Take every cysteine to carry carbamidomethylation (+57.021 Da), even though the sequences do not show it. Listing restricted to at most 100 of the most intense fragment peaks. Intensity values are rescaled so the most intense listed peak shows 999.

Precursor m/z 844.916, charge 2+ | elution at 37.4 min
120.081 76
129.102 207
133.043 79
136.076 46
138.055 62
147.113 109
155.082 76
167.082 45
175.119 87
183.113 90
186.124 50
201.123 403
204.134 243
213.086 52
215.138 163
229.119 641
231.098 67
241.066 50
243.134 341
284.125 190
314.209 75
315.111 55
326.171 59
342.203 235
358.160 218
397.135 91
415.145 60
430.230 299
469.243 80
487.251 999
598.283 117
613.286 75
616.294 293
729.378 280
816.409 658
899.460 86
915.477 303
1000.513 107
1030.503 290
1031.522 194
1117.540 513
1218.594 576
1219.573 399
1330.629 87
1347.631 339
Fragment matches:
- y1-H2O, 129.10
- y1, 147.11
- int GP, 155.08
- y2-H2O, 186.12
- a2, 201.12
- y2, 204.13
- int ET-H2O, 213.09
- int IE-CO, 215.14
- b2, 229.12
- int ET, 231.10
- int IE, 243.13
- int EGP, 284.13
- a3, 314.21
- b3, 342.20
- int DIE, 358.16
- y4, 430.23
- y5-H2O, 469.24
- y5, 487.25
- y6-H2O, 598.28
- y6, 616.29
- y7, 729.38
- y8, 816.41
- y9, 915.48
- y10, 1030.50
- y11, 1117.54
- y12, 1218.59
- y13, 1347.63
Proposed peptide: LDIETSDVSLEGPEGK [0.99]
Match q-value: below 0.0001
Taxon: Mus musculus
Residues the ladder does not order: L1-D2, P13-E14

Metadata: Taxon: Mus musculus. The sample: strain: GAN-KP gastric cancer cells; material: extracellular vesicles from conditioned medium. Digestion enzyme: trypsin. Data acquired on Q Exactive.